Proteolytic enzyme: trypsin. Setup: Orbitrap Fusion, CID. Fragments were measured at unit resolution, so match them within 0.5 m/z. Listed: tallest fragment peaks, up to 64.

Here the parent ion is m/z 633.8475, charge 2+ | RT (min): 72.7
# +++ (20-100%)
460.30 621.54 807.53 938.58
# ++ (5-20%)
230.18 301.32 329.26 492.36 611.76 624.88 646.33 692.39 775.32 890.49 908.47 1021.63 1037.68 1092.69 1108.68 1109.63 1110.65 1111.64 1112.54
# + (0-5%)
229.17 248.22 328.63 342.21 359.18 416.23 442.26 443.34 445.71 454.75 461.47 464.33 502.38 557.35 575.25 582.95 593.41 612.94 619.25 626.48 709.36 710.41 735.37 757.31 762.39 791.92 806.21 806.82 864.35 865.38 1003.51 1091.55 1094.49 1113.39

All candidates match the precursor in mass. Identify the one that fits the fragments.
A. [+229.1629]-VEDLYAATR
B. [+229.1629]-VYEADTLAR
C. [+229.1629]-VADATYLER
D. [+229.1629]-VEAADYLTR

Candidate B. Tally of matched b and y ions: 3 for A, 15 for B, 3 for C and 3 for D.

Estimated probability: 99%
Peak annotations: b5 = 807.53; y4 = 460.30; y8 = 938.58; b3 = 621.54; prec-H2O^2+ = 624.88; b6 = 908.47; b1 = 329.26; y6 = 646.33; b8 = 1092.69; b7 = 1021.63; a1 = 301.32; b4 = 692.39; b6-H2O = 890.49; b2 = 492.36; y7 = 775.32; y4 13C = 461.47; y2-NH3 = 229.17; b7-H2O = 1003.51; y5 = 575.25; a3 = 593.41; y4-H2O = 442.26